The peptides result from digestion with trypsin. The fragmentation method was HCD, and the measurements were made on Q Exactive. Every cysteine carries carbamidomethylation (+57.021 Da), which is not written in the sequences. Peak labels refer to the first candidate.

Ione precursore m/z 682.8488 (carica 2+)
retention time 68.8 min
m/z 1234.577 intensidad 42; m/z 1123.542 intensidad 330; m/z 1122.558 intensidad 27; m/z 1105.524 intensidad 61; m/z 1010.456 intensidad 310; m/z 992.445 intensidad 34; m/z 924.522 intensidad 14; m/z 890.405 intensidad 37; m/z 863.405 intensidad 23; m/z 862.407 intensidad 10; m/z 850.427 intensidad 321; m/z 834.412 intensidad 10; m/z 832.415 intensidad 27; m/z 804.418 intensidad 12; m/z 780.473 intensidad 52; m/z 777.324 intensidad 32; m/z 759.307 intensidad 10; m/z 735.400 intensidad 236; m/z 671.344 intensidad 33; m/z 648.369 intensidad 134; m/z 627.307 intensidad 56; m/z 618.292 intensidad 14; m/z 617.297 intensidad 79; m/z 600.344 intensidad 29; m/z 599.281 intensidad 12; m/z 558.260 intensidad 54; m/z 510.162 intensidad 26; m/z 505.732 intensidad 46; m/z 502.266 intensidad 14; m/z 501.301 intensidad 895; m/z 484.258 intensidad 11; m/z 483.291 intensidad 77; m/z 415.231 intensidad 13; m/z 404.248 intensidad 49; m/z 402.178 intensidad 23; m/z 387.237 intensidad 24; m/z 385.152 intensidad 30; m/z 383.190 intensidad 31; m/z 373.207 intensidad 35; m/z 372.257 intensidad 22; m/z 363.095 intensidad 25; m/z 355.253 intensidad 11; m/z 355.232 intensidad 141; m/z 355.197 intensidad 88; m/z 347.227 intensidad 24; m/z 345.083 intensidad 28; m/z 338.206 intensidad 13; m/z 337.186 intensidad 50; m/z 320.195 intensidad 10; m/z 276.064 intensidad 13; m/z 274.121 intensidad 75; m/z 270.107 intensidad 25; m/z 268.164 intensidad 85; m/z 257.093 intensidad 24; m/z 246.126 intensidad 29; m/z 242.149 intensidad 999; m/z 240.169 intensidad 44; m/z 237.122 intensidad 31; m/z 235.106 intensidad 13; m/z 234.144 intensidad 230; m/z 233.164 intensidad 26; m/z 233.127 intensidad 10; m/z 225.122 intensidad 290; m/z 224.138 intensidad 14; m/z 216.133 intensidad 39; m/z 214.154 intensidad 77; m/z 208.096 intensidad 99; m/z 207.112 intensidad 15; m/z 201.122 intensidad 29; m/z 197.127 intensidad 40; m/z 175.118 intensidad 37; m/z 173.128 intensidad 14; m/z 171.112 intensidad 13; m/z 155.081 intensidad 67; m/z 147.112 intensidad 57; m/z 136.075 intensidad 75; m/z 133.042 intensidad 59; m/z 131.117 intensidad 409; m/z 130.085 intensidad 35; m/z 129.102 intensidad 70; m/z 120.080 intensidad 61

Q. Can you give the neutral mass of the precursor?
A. 1363.683 Da. Working: subtract the proton mass 1.00728 from the m/z, then multiply by 2.

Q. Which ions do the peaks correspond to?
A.
242.149 b2
501.301 y5
1123.542 y10
850.427 y8
1010.456 y9
225.122 b2-NH3
735.400 y7
234.144 y2
355.232 b3
648.369 y6
355.197 internal-PGIS
268.164 internal-PGI
617.297 y11-H2O^2+
483.291 y5-H2O
214.154 a2
274.121 internal-LC
129.102 y1-H2O
155.081 internal-PG
1105.524 y10-H2O
120.080 F immonium
133.042 C(cam) immonium
147.112 y1
404.248 y4
505.732 y9^2+
1234.577 y11-NH3
216.133 y2-H2O
130.085 y1-NH3
992.445 y9-H2O
201.122 internal-IS
246.126 internal-LC-CO
345.083 internal-CN(+0.98)S-H2O
832.415 y8-H2O
510.162 internal-CN(+0.98)SF
363.095 internal-CN(+0.98)S
347.227 y3
402.178 internal-QLC
207.112 internal-SF-CO
224.138 b2-H2O
173.128 internal-IS-CO
415.231 internal-FPGI
171.112 internal-GI
235.106 internal-SF
338.206 b3-NH3
276.064 internal-CN(+0.98)

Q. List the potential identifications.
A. LQLCN(+0.98)SFPGISK
Confidence: confident
Runners-up: -

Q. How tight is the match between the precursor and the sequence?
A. The calculated m/z comes out at 682.8476, for an error of +1.8 ppm.

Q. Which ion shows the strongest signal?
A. m/z 242.149 is labelled b2, which refers to the first 2 residues (LQ), charge 1+.